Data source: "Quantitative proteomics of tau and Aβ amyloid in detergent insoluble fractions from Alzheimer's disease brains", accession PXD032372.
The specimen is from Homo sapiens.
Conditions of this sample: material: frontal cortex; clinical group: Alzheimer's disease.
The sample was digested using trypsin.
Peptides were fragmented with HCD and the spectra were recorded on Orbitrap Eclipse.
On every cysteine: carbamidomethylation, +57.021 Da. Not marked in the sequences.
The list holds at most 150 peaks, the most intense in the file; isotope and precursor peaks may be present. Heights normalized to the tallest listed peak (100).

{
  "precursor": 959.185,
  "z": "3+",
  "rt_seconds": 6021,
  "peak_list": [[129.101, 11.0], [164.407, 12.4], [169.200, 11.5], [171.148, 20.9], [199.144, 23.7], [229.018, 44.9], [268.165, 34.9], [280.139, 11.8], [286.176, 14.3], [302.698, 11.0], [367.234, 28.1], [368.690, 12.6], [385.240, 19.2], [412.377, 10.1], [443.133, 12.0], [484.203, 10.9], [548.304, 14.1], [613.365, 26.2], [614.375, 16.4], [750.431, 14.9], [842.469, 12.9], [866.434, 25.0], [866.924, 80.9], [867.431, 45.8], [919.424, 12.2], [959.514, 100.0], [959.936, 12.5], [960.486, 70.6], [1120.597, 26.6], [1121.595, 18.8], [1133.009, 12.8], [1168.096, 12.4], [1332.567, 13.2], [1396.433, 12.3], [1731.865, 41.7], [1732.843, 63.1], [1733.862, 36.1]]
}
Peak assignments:
| m/z | ion |
|---|---|
| 171.148 | a2 |
| 199.144 | b2 |
| 268.165 | b3-H2O |
| 286.176 | b3 |
| 367.234 | b4-H2O |
| 385.240 | b4 |
| 484.203 | internal PQEE |
| 613.365 | y5 |
| 750.431 | y6 |
| 866.434 | y14²⁺ |
| 1120.597 | y9 |
| 1121.595 | y9 13C |
| 1168.096 | y19²⁺ |
| 1731.865 | y14 |
Candidates, best first:
1. VVSVVGITYLLPQEEQPLCHPIVER	very likely, 90%
Elemental formula: C130H211N33O38S
Share of listed intensity explained: 33%
Cleavages seen: 8 of 24
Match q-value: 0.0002
Protein match: Ubiquitin carboxyl-terminal hydrolase 31 (USP31, Q70CQ4)
Organism: Homo sapiens
Observed mass: 2874.533 Da